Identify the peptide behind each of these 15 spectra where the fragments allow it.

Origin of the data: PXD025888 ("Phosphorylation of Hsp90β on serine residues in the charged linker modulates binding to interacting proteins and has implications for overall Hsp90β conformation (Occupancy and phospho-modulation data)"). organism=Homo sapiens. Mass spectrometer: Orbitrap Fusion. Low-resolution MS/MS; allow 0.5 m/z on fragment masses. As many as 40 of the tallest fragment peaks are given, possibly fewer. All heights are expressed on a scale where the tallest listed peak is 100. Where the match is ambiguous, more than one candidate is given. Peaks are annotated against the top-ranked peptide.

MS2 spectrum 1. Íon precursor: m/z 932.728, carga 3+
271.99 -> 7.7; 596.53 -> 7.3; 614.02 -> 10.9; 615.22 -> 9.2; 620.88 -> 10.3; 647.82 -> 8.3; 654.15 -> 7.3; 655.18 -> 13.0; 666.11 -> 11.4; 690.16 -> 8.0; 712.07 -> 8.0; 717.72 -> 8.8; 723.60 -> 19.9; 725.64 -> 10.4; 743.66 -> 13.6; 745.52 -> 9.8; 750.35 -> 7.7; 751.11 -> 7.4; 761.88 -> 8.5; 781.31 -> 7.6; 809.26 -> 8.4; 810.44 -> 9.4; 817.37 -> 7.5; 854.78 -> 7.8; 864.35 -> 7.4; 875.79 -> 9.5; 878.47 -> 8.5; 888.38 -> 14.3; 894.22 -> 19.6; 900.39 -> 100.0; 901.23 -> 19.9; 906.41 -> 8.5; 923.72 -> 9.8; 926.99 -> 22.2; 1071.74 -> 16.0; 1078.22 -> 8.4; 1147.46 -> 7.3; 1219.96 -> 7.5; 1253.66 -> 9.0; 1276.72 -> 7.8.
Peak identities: nothing assigned
Leading candidate: not identified
Precursor neutral mass: 2795.162 Da

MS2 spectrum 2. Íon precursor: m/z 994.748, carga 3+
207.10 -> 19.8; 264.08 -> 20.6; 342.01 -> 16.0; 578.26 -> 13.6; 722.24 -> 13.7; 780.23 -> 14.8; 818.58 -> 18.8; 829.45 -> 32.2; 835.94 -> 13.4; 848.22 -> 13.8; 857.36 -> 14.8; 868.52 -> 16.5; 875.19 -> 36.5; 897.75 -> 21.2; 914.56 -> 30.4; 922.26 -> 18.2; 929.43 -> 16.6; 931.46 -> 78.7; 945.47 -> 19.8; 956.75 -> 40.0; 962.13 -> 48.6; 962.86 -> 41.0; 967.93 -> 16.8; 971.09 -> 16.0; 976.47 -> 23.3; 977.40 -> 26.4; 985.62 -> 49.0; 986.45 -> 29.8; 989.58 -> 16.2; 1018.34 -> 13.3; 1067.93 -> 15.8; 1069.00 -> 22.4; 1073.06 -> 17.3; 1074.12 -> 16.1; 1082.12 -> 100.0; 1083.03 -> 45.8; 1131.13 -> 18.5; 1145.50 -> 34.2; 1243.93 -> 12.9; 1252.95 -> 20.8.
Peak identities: nothing assigned
Leading candidate: no confident match
Precursor neutral mass: 2981.222 Da

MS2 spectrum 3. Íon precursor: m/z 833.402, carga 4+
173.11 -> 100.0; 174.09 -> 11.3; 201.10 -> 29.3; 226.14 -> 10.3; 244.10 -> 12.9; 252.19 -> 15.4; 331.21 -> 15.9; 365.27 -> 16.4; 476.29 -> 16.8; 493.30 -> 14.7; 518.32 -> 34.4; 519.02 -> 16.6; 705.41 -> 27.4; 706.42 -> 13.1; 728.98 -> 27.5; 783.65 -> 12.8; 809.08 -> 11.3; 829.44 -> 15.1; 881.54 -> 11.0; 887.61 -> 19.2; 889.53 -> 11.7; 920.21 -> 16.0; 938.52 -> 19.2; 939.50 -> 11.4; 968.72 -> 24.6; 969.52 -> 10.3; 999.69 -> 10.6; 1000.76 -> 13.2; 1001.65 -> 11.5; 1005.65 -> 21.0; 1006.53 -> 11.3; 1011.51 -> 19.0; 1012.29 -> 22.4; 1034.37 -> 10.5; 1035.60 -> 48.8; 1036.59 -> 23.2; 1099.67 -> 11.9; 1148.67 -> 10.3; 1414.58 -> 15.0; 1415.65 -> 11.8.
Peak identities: nothing assigned
Leading candidate: no confident match
Precursor neutral mass: 3329.579 Da

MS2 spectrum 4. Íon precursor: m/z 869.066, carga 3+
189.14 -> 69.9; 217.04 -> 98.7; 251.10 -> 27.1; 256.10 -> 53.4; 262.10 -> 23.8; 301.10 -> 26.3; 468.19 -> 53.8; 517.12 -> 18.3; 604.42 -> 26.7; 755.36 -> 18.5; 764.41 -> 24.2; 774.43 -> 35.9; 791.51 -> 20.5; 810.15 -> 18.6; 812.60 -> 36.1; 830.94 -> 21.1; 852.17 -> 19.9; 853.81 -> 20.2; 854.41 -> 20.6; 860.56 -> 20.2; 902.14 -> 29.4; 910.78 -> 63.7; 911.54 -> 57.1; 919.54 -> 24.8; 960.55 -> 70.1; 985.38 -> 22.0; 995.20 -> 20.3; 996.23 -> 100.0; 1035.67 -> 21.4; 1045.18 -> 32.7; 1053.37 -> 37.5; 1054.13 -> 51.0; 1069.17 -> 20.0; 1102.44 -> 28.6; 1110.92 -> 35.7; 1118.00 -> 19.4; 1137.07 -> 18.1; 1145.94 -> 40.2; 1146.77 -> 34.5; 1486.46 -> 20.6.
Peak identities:
189.14 → a2
217.04 → b2
256.10 → y2
468.19 → y4
517.12 → b5
604.42 → y5
854.41 → y15-98^2
919.54 → y8
996.23 → y18-98^2
1045.18 → y18^2
1069.17 → b20-98^2
1102.44 → y19^2
1118.00 → b20^2
Leading candidate: SEANDAVNSS[Phospho]TK[Label:13C(6)15N(2)]EEK[Label:13C(6)15N(2)]GEEK[Label:13C(6)15N(2)]PDTK[Label:13C(6)15N(2)]
P(correct): 0.50
Competing matches: SEANDAVNS[Phospho]STK[Label:13C(6)15N(2)]EEK[Label:13C(6)15N(2)]GEEK[Label:13C(6)15N(2)]PDTK[Label:13C(6)15N(2)] (prob. 0.25); SEANDAVNSST[Phospho]K[Label:13C(6)15N(2)]EEK[Label:13C(6)15N(2)]GEEK[Label:13C(6)15N(2)]PDTK[Label:13C(6)15N(2)] (prob. 0.20)
Positional isomers that this scan does not fully resolve.
Precursor neutral mass: 2604.176 Da

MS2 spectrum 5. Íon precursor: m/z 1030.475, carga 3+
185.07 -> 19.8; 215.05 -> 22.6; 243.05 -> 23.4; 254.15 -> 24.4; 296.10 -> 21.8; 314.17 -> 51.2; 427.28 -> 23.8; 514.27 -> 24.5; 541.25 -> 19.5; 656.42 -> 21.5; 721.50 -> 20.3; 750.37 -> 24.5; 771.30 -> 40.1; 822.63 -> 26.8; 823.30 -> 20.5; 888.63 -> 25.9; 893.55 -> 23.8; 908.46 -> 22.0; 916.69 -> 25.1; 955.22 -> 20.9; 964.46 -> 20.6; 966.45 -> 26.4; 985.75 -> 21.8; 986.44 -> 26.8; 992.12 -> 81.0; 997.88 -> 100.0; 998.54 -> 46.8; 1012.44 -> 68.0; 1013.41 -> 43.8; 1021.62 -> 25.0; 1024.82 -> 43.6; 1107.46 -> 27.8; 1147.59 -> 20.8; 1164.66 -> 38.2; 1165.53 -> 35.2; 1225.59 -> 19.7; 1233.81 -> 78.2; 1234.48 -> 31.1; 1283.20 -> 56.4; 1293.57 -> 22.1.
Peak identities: nothing assigned
Leading candidate: unknown
Precursor neutral mass: 3088.403 Da

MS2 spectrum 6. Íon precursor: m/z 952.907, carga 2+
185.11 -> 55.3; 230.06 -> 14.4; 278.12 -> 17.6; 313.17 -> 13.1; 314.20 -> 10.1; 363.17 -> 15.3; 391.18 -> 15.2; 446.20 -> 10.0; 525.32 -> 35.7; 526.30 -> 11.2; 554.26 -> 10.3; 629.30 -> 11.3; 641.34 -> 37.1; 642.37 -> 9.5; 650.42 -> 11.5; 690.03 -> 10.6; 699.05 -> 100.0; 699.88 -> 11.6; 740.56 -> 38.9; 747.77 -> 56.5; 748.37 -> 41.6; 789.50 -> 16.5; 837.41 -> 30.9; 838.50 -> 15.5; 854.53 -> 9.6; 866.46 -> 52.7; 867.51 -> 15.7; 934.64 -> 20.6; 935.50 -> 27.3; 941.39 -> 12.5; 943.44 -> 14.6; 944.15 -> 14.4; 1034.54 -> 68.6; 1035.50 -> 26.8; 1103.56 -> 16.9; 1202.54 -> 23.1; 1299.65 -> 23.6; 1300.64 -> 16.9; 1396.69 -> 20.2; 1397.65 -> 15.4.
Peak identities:
185.11 → y1
230.06 → b2
313.17 → b3-98
314.20 → y2
641.34 → y5
642.37 → y5 13C
650.42 → y12-98^2
699.05 → y13-98^2
747.77 → y13^2
789.50 → y14-98^2
866.46 → y7
867.51 → y7 13C
941.39 → b9-98
944.15 → p-18^2
1034.54 → y9
1035.50 → y9 13C
1103.56 → y10-98
1202.54 → y11-98
1299.65 → y12-98
1300.64 → y11
1396.69 → y13-98
1397.65 → y12
Leading candidate: TQT[Phospho]PPVS[Phospho]PAPQPTEER[Label:13C(6)15N(4)]
P(correct): 0.98
Intensity explained: 64%
Precursor neutral mass: 1903.799 Da

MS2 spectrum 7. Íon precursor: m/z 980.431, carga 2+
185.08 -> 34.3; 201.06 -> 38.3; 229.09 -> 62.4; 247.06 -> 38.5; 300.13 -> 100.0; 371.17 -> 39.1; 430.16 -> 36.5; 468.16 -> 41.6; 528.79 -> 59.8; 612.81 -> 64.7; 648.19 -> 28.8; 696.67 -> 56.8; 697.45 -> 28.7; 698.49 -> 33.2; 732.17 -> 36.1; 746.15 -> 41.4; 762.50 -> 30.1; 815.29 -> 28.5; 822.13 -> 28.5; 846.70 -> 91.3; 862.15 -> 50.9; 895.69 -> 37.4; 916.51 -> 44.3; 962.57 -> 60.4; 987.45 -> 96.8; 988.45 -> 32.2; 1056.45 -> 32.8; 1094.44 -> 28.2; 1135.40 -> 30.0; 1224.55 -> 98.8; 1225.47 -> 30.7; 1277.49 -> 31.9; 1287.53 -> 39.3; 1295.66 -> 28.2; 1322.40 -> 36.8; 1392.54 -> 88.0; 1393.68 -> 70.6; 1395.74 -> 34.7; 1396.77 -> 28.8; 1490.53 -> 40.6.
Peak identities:
185.08 → y1
430.16 → y4
528.79 → y11-98^2
648.19 → y14-98^2
746.15 → y7
815.29 → y8-18
846.70 → y17^2 or y18-98^2
895.69 → y18^2 or y19-98^2
987.45 → y10
988.45 → y10 13C
1056.45 → y11-98
1224.55 → y13-98
1295.66 → y14-98
1322.40 → y13
1392.54 → y15-98
1490.53 → y15
Leading candidate: AVPMAPAPAS[Phospho]PGSSNDSSAR[Label:13C(6)15N(4)]
P(correct): 0.95
Intensity explained: 44%
Precursor neutral mass: 1958.847 Da

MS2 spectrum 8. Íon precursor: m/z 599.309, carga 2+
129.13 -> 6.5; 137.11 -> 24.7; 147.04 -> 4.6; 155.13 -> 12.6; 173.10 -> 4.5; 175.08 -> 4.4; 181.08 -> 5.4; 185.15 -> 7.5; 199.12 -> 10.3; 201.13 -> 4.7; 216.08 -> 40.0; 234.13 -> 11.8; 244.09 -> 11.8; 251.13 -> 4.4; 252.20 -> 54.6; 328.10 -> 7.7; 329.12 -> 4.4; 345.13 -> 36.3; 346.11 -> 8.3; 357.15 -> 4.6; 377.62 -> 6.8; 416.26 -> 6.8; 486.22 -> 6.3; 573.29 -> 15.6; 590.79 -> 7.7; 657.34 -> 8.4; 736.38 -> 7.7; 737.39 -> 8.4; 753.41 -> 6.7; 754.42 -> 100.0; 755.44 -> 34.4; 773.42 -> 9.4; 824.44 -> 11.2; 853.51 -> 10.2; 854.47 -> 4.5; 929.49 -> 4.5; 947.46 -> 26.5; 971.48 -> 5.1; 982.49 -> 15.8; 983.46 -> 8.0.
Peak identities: nothing assigned
Leading candidate: no reliable match
Precursor neutral mass: 1196.603 Da

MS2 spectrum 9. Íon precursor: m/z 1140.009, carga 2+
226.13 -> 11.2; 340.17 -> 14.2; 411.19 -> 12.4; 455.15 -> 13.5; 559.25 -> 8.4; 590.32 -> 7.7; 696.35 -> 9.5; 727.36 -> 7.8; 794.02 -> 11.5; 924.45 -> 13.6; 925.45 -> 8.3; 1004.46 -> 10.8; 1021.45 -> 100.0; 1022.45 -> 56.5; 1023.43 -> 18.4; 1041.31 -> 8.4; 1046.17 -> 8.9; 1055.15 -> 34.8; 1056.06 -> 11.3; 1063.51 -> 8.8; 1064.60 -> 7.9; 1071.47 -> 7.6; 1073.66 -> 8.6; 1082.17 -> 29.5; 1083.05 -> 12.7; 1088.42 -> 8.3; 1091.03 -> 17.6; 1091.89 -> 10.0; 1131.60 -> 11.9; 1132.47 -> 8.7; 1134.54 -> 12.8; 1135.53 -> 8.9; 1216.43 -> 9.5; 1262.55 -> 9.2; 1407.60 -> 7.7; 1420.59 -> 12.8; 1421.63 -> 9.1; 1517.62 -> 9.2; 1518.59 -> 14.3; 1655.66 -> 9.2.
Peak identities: nothing assigned
Leading candidate: no reliable match
Precursor neutral mass: 2278.003 Da

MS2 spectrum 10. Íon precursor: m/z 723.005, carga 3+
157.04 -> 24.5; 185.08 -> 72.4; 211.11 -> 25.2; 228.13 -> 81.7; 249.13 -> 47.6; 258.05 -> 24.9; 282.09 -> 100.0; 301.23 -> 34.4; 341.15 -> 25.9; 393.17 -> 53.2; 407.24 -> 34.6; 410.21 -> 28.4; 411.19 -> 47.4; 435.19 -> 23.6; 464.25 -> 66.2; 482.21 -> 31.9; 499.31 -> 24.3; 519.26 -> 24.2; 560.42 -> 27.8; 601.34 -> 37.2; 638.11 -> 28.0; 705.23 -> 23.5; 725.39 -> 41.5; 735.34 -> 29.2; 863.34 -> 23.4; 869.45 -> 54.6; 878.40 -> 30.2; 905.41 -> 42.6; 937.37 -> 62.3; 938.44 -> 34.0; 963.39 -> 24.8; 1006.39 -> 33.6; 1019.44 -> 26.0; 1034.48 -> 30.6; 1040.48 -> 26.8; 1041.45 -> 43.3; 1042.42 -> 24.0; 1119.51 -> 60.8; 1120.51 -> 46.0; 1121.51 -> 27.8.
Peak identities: nothing assigned
Leading candidate: not identified
Precursor neutral mass: 2165.993 Da

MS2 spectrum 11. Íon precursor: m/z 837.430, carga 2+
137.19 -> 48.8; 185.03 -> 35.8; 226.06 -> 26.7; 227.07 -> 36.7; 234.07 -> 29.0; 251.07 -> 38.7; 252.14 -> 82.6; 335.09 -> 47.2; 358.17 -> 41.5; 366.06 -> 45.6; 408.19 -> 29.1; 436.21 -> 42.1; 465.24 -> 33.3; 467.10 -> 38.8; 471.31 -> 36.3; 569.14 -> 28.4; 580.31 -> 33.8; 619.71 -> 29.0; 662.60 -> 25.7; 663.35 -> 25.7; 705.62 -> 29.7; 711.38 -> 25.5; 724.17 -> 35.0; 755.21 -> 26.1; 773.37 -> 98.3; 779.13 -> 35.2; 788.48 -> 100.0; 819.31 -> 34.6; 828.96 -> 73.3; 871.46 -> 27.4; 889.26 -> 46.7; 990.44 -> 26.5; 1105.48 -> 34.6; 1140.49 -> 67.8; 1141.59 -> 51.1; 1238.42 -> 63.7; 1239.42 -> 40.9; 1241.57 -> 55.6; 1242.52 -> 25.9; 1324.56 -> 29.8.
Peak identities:
234.07 → y2-18
252.14 → y2
335.09 → y3-98
408.19 → a4
436.21 → b4
471.31 → y4-98
569.14 → y4
619.71 → y10^2
663.35 → b12-98^2
788.48 → p-98^2
990.44 → b9
1105.48 → b10
1140.49 → y10-98
1238.42 → y10
1239.42 → y10 13C
1241.57 → b11
1242.52 → b11 13C
1324.56 → b12-98
Leading candidate: K[Label:13C(6)15N(2)]VEAPETNIDK[Label:13C(6)15N(2)]T[Phospho]PK[Label:13C(6)15N(2)]
P(correct): 0.99
Intensity explained: 47%
Precursor neutral mass: 1672.845 Da

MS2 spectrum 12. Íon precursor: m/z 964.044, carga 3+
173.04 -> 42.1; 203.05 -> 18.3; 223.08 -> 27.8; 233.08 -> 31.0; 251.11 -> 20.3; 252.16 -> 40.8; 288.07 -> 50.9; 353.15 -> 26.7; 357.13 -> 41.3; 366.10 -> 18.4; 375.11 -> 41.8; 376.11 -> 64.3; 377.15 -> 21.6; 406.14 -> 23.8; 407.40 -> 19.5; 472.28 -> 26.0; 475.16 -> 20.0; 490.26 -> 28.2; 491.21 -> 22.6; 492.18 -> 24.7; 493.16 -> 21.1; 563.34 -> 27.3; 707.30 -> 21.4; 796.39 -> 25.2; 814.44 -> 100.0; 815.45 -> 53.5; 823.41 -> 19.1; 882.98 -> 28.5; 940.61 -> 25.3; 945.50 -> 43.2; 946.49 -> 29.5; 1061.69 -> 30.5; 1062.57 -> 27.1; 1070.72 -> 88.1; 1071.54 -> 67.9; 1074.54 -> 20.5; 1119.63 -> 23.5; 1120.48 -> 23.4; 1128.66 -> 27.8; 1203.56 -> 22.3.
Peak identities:
173.04 → b2
252.16 → y2
288.07 → b3
353.15 → y3
357.13 → b4-18
375.11 → b4
472.28 → y4-18
490.26 → y4
796.39 → y7-18
814.44 → y7
815.45 → y7 13C
882.98 → y15-98^2
940.61 → y16-98^2
945.50 → y8
946.49 → y8 13C
1070.72 → y17^2 or y18-98^2
1074.54 → y9
1119.63 → y18^2
1203.56 → y10
Leading candidate: DGDSYDPYDFS[Phospho]DTEEEMPQVHTPK[Label:13C(6)15N(2)]
P(correct): 0.75
Competing matches: DGDSYDPYDFSDT[Phospho]EEEMPQVHTPK[Label:13C(6)15N(2)] (prob. 0.20)
Positional isomers that this scan does not fully resolve.
Precursor neutral mass: 2889.110 Da

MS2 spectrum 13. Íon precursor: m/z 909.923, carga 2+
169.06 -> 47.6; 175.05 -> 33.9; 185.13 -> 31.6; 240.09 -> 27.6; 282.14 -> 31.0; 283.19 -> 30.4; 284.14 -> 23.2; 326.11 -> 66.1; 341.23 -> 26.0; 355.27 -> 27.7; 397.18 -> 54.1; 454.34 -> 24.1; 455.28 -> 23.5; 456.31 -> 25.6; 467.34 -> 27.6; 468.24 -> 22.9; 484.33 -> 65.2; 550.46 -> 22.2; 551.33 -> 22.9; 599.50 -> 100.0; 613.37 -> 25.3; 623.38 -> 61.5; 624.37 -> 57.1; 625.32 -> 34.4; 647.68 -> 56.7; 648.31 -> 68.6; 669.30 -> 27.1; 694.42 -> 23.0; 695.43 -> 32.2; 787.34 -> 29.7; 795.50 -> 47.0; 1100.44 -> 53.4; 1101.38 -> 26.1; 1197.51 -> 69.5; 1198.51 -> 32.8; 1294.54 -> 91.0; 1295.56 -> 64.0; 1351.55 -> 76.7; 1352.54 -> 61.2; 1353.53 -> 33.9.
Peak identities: nothing assigned
Leading candidate: unidentified
Precursor neutral mass: 1817.831 Da

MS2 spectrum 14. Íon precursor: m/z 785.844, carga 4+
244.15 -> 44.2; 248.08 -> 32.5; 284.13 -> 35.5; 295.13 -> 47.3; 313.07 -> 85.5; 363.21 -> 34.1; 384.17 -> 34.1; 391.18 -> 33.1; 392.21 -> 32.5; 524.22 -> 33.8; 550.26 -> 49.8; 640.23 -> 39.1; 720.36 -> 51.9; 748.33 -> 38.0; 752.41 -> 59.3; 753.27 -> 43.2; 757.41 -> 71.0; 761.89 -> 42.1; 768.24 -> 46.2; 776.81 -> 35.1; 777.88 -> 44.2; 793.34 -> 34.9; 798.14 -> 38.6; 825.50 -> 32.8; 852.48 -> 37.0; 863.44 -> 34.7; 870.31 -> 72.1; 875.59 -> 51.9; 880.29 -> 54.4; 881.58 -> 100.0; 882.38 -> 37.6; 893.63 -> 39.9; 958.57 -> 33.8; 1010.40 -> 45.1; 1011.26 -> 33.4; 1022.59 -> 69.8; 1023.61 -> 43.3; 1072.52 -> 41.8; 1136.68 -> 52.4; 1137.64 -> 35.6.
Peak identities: nothing assigned
Leading candidate: no reliable match
Precursor neutral mass: 3139.347 Da

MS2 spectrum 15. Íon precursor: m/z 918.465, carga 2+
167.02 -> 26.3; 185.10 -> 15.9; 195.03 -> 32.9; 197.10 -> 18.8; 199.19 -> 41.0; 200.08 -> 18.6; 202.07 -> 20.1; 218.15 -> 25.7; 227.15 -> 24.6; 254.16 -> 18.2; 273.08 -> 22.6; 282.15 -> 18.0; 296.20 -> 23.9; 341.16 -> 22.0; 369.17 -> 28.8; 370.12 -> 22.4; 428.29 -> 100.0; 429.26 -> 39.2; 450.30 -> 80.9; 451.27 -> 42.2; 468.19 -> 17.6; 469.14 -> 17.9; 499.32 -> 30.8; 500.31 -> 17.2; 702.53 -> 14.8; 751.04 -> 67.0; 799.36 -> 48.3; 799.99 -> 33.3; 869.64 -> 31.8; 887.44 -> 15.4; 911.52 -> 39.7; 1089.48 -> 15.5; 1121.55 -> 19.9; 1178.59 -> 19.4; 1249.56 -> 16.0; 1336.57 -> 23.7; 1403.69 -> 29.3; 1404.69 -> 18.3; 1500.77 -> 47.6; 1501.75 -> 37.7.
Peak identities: nothing assigned
Leading candidate: no peptide assigned
Precursor neutral mass: 1834.915 Da